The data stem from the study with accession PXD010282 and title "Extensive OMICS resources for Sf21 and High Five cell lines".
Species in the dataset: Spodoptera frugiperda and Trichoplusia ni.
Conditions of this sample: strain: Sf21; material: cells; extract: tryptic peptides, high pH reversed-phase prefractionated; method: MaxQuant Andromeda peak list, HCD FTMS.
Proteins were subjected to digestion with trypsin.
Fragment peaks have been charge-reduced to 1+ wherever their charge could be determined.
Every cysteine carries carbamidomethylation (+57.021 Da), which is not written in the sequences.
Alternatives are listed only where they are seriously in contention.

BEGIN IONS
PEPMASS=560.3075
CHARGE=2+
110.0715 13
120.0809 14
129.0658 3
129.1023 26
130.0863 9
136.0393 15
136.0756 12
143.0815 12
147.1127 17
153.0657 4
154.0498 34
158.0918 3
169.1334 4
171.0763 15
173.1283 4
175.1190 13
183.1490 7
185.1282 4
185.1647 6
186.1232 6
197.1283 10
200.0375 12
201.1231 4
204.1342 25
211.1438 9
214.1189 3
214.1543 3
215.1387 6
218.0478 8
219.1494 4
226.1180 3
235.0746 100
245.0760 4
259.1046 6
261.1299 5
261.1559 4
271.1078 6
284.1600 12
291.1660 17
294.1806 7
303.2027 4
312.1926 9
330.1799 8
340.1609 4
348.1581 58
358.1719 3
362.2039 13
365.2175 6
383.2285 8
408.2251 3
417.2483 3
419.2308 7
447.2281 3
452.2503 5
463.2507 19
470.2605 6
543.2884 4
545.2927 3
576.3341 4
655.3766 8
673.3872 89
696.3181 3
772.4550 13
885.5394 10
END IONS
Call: SM[Oxidation]LVPLTASGK
Match confidence: 0.99
Alternative assignments: nothing close
Modifications: oxidation on M2
Precursor error: -0.1 ppm
Explained intensity: 68%
Bonds covered: 9 of 10
Labelled peaks:
129.1023  y1-H2O
130.0863  y1-NH3
147.1127  y1
169.1334  internal-VP-CO
171.0763  b2-CH4SO
183.1490  internal-PL-CO
186.1232  y2-H2O
197.1283  internal-VP
204.1342  y2
211.1438  internal-PL
215.1387  internal-LT
235.0746  b2
284.1600  b3-CH4SO
291.1660  y3
294.1806  internal-PLT-H2O
312.1926  internal-PLT
348.1581  b3
362.2039  y4
383.2285  b4-CH4SO
419.2308  a4
447.2281  b4
463.2507  y5
470.2605  internal-PLTAS
576.3341  y6
655.3766  y7-H2O
673.3872  y7
772.4550  y8
885.5394  y9